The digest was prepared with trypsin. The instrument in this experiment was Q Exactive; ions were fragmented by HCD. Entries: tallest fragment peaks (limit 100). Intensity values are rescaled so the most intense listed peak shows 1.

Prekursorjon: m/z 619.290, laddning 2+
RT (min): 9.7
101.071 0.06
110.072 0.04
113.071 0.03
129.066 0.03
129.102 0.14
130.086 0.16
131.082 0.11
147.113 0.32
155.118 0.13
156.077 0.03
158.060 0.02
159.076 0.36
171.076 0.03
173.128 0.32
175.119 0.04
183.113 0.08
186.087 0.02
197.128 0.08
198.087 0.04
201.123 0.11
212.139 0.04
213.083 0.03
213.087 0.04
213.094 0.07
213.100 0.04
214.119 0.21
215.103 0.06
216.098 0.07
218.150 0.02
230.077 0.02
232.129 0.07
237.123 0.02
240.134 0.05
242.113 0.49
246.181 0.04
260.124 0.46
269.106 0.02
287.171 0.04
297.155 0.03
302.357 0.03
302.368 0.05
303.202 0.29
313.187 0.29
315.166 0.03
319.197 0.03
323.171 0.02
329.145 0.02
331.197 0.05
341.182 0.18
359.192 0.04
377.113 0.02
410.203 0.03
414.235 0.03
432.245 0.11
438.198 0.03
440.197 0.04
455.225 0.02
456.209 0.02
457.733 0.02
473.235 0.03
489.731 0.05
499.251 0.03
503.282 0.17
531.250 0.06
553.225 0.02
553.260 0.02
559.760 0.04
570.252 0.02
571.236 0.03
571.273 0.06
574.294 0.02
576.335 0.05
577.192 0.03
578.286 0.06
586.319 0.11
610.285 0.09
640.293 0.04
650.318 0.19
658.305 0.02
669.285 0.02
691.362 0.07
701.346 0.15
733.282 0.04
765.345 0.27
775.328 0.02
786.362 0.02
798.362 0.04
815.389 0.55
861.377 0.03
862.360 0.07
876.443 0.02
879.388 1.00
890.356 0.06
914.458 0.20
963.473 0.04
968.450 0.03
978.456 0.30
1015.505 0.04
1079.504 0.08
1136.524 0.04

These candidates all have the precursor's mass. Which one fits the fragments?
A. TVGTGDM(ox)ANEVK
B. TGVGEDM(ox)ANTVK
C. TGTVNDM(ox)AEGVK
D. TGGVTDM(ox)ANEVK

Which one? C, TGTVNDM(ox)AEGVK. Totals of matched b and y ions: 8 for A, 6 for B, 17 for C and 8 for D.

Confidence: 0.99
What each peak is: 147.113 = y1 | 246.181 = y2 | 303.202 = y3 | 432.245 = y4 | 503.282 = y5 | 650.318 = y6 | 765.345 = y7 | 879.388 = y8 | 440.197 = y8^2 | 978.456 = y9 | 489.731 = y9^2 | 1079.504 = y10 | 1136.524 = y11 | 159.076 = b2 | 260.124 = b3 | 359.192 = b4 | 473.235 = b5 | 129.102 = y1-H2O | 130.086 = y1-NH3 | 414.235 = y4-H2O | 586.319 = y6-CH4SO | 701.346 = y7-CH4SO | 815.389 = y8-CH4SO | 861.377 = y8-H2O | 862.360 = y8-NH3 | 914.458 = y9-CH4SO | 457.733 = y9-CH4SO^2 | 1015.505 = y10-CH4SO | 531.250 = y10-H2O^2 | 559.760 = y11-H2O^2 | 242.113 = b3-H2O | 341.182 = b4-H2O | 455.225 = b5-H2O | 456.209 = b5-NH3 | 570.252 = b6-H2O | 571.236 = b6-NH3 | 131.082 = a2 | 232.129 = a3 | 331.197 = a4 | 610.285 = p-H2O^2 | 173.128 = TV-CO internal | 183.113 = TV-H2O internal | 201.123 = TV internal | 214.119 = VN internal | 230.077 = ND internal | 297.155 = TVN-H2O internal | 315.166 = TVN internal | 329.145 = VND internal | 377.113 = NDM(ox) internal